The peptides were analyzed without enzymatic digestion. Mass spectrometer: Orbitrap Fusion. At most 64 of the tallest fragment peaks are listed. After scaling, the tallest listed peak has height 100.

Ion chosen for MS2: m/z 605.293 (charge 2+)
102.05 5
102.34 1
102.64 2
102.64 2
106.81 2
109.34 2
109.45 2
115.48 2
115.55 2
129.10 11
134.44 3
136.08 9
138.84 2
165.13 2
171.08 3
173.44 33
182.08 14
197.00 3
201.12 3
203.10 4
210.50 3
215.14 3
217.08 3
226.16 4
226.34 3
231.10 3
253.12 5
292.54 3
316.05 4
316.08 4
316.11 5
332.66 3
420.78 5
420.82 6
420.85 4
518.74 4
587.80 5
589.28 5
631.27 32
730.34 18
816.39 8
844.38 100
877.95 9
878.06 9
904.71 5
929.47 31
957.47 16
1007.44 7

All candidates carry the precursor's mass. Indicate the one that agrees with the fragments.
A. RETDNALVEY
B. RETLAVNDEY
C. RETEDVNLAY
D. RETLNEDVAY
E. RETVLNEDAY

Chosen: C (RETEDVNLAY). b and y ion matches: 1 for A, 1 for B, 6 for C, 3 for D and 3 for E.

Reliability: 0.99
Ions assigned: E immonium (102.05) | Y immonium (136.08) | y1+ (182.08) | ET-CO internal (203.10) | ET internal (231.10) | y2+ (253.12) | b5+ (631.27) | b6+ (730.34) | a7+ (816.39) | b7+ (844.38) | a8+ (929.47) | b8+ (957.47)